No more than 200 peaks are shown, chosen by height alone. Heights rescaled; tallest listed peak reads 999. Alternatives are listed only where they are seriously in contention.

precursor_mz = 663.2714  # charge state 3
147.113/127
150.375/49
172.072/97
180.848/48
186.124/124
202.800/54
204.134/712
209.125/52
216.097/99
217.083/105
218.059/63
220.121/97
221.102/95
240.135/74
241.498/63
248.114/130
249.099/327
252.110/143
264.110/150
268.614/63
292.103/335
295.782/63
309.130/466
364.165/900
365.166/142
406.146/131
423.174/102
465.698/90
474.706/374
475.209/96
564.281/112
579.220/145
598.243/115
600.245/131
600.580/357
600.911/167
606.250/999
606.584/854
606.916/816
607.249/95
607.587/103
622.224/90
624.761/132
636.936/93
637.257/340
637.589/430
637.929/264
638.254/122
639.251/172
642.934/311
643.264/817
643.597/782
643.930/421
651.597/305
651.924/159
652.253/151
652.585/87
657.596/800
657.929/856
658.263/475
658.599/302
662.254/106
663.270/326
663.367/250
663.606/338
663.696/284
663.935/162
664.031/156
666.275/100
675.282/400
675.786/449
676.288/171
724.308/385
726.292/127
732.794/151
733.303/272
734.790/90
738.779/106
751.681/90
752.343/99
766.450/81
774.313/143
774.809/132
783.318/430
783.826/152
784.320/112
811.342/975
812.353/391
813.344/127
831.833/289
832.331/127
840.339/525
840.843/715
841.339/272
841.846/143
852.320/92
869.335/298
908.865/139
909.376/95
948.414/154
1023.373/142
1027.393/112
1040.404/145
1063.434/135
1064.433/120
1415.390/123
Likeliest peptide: (carb)-QHNTDTGGADHSC(cam)SIC(cam)GK
Assignment confidence: confident
Mass error: +0.8 ppm
Protein match: Ras-responsive element-binding protein 1 (RREB1, Q92766)
Position in protein: 87-104
Observed mass: 1986.792 Da
Stretches of unproven order: G7-A9, S14-I15
Fragment assignments:
147.113,y1
172.072,b1
186.124,y2-H2O
204.134,y2
216.097,int(NT)
217.083,int(TD)
218.059,int(C(cam)G)
252.110,int(HN)
292.103,b2-NH3
309.130,b2
364.165,y3
365.166,y3 13C
406.146,b3-NH3
423.174,b3
465.698,y8-H2O^2
474.706,y8^2
475.209,y8^2 13C
564.281,y5
606.250,y17^3
606.584,y17^3 13C
606.916,y17^3 13C2
607.249,y17^3 13C3
622.224,b5-NH3
624.761,y12^2
639.251,b5
657.596,precursor-NH3^3
657.929,precursor-NH3^3 13C
658.263,precursor-NH3^3 13C2
658.599,precursor-NH3^3 13C3
663.270,precursor^3
663.606,precursor^3 13C
663.935,precursor^3 13C2
666.275,y13-H2O^2
675.282,y13^2
675.786,y13^2 13C
676.288,y13^2 13C2
724.308,y6
732.794,y14^2
774.313,y15-H2O^2
774.809,y15-H2O^2 13C
783.318,y15^2
783.826,y15^2 13C
784.320,y15^2 13C2
811.342,y7
812.353,y7 13C
831.833,y16-NH3^2
832.331,y16-NH3^2 13C
840.339,y16^2
840.843,y16^2 13C
841.339,y16^2 13C2
841.846,y16^2 13C3
908.865,y17^2
948.414,y8
1023.373,b10-NH3
1040.404,b10
1063.434,y9
1064.433,y9 13C

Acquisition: Derived from Homo sapiens. Enzyme used for proteolysis: trypsin. These are HCD spectra.